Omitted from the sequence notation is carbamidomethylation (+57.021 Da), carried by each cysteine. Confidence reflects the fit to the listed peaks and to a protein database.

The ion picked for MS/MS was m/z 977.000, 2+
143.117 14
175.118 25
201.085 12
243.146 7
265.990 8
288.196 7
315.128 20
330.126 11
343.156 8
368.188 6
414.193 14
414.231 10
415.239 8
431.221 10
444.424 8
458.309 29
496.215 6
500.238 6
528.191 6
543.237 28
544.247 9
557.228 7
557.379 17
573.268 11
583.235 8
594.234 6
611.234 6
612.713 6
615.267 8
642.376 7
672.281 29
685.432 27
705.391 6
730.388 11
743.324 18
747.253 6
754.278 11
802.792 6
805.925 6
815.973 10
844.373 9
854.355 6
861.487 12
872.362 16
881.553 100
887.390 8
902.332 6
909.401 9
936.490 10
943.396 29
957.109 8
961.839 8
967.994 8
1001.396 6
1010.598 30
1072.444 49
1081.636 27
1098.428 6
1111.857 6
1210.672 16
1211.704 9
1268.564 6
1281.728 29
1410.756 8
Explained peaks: 175.118 is y1; 458.309 is y4; 557.379 is y5; 685.432 is y7; 881.553 is y9; 1010.598 is y10; 1081.636 is y11; 1210.672 is y12; 1281.728 is y13; 1410.756 is y14; 805.925 is y16++; 343.156 is b4; 414.193 is b5; 543.237 is b6; 672.281 is b7; 743.324 is b8; 872.362 is b9; 943.396 is b10; 1072.444 is b11; 1268.564 is b13; 854.355 is b9-H2O; 143.117 is a2; 844.373 is a9; 967.994 is precursor-H2O++; 201.085 is int(AE)
Sequences that fit: {"AVGDAEEAEAEPVGAVGLLR": "99%"}
Mods: none | Monoisotopic mass: 1951.9851 Da | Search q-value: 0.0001 | Source protein: DUF1641 domain-containing protein (HFX_0118, I3R0V0) | Residues: 90-109 | Stretches of unproven order: A1-D4, P12-V13, G14-A15, G17-L19

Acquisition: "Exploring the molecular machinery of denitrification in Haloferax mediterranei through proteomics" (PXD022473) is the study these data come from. Origin (species): Haloferax mediterranei ATCC 33500. Conditions of this sample: strain: R-4 (ATCC 33500); material: membrane fraction (detergent micelles); genotype: wild type; treatment: anaerobic with 50 mM nitrate (denitrifying); time: 6 days anaerobic incubation; medium: 20% salt water with 0.5% yeast extract; extract: Triton X-100 solubilised membrane proteins; method: reversed-phase peptide LC, positive ESI QTOF, Auto MS/MS. The proteins had been digested by trypsin. Fragmentation by CID.